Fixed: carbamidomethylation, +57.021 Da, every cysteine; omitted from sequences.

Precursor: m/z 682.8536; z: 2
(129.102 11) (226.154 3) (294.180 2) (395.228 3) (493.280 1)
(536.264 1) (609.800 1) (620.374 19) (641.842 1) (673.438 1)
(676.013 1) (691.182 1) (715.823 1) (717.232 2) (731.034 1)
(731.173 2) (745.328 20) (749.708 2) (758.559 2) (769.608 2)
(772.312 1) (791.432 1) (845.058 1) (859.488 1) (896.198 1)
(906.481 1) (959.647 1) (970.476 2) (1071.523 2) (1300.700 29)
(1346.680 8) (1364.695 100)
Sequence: RTQM[Oxidation]PDPKTFK
Estimated probability: 0.90
Modifications: oxidation on M4
Molecular formula: C59H97N17O18S
Theoretical neutral mass: 1363.6918 Da
Matched intensity: 71%
Bonds covered: 4 of 10
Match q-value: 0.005
From protein: Zinc finger protein 706 (ZNF706, Q9Y5V0)
Protein positions: 45-55
Observed mass: 1363.693 Da
Annotation:
(129.102 11) [y1-H2O] (226.154 3) [?] (294.180 2) [y2] (395.228 3) [y3] (493.280 1) [?]
(536.264 1) [b9(2+)] (609.800 1) [b10(2+)] (620.374 19) [y5] (641.842 1) [?] (673.438 1) [?]
(676.013 1) [?] (691.182 1) [?] (715.823 1) [?] (717.232 2) [?] (731.034 1) [?]
(731.173 2) [?] (745.328 20) [b6] (749.708 2) [?] (758.559 2) [?] (769.608 2) [?]
(772.312 1) [?] (791.432 1) [?] (845.058 1) [?] (859.488 1) [?] (896.198 1) [?]
(906.481 1) [b8-CH4SO] (959.647 1) [?] (970.476 2) [b8] (1071.523 2) [b9] (1300.700 29) [?]
(1346.680 8) [?] (1364.695 100) [p]

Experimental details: This one is from Homo sapiens. The peptides under study were measured in the absence of a protease digestion step. The data come from Orbitrap Fusion Lumos.